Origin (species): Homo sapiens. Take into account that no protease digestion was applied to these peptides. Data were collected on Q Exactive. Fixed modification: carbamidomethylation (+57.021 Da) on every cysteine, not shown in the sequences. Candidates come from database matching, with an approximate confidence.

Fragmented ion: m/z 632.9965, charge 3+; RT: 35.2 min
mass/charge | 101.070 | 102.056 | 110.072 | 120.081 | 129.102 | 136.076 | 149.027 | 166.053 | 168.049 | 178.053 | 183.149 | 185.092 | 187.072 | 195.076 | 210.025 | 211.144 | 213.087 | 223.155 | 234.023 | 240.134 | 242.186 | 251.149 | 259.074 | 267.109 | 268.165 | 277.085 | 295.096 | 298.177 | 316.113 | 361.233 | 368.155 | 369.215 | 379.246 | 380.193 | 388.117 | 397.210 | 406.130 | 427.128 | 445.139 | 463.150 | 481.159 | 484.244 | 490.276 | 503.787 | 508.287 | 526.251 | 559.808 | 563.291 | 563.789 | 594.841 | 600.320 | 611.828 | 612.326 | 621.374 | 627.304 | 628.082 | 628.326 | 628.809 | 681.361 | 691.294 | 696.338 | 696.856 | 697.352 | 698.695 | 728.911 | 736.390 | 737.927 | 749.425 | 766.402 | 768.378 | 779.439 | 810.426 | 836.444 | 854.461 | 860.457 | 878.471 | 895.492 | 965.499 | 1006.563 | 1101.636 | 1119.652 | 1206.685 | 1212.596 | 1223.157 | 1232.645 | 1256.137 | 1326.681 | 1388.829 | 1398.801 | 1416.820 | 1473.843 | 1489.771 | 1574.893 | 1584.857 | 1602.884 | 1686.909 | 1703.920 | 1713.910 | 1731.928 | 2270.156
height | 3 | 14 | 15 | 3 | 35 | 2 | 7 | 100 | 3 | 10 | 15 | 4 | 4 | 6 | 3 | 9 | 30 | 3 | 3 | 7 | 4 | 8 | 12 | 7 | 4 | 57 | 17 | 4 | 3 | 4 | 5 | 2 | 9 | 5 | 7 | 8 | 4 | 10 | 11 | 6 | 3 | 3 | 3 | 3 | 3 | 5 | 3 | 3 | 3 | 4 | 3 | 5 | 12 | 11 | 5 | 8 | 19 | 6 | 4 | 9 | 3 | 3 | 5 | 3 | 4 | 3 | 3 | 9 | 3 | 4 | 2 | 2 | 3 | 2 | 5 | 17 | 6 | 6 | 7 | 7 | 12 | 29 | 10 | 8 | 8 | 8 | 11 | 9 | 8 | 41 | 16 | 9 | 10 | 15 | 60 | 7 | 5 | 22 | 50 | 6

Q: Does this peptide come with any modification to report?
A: Yes, oxidation on M16.

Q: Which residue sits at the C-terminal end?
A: The residue is methionine (M).

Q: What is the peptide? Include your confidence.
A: KLHELQEKLSPLGEEM[+15.9949]
Confidence: secure

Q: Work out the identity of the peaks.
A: 101.070 is imm(Q), 102.056 is imm(E), 110.072 is imm(H), 166.053 is y1, 183.149 is internal PL-CO, 185.092 is internal SP, 187.072 is internal GE, 211.144 is internal PL, 223.155 is internal LH-CO, 242.186 is b2, 251.149 is internal LH, 267.109 is internal HE, 268.165 is internal PLG, 277.085 is y2-H2O, 295.096 is y2, 298.177 is internal LSP, 316.113 is internal GEE, 361.233 is b3-H2O, 379.246 is b3, 380.193 is internal LHE, 397.210 is internal PLGE, 406.130 is y3-H2O, 463.150 is y4-H2O, 481.159 is y4, 490.276 is b4-H2O, 503.787 is b8++, 508.287 is b4, 526.251 is internal PLGEE, 594.841 is b10-H2O++, 621.374 is b5, 691.294 is y6, 728.911 is b13-NH3++, 749.425 is b6, 860.457 is b7-H2O, 878.471 is b7, 1006.563 is b8, 1101.636 is b9-H2O, 1119.652 is b9, 1206.685 is b10, 1388.829 is a12, 1398.801 is b12-H2O, 1416.820 is b12, 1473.843 is b13, 1574.893 is a14, 1602.884 is b14, 1713.910 is b15-H2O, 1731.928 is b15

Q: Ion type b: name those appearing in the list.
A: b2, b3, b4, b5, b6, b7, b8, b9, b10, b12, b13, b14 and b15.

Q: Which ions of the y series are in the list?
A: y1, y2, y4 and y6.

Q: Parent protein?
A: Apolipoprotein A-I (APOA1, P02647), residues 157 to 172.

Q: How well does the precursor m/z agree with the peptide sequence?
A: Error in ppm: +0.7 (calculated m/z 632.9960).